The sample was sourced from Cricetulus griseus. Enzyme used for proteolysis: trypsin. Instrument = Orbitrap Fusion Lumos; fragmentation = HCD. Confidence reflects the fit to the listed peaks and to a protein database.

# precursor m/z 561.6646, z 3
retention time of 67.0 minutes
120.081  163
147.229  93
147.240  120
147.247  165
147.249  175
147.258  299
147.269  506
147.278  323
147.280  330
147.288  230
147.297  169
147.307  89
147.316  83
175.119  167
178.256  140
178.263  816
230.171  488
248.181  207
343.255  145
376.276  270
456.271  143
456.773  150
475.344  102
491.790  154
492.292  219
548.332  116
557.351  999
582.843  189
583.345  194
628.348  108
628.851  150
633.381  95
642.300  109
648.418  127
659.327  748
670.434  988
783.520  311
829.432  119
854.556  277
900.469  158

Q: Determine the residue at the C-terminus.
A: R = arginine.

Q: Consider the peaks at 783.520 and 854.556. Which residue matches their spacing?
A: Subtraction gives 71.036, which matches the residue mass of alanine (A) (71.037).

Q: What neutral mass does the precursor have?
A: First m/z − 1.00728, then × 3: 1681.972 Da.

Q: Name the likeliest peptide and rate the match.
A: (+229.16)-LVDIIAAVPSHYR
Match confidence: 0.99

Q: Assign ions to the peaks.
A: {"y1": 175.119, "y5": 659.327, "y7": 829.432, "y8": 900.469, "b1": 343.255, "b3": 557.351, "b4": 670.434, "b5": 783.520, "b6": 854.556, "y5-NH3": 642.300, "whole tag": 230.171}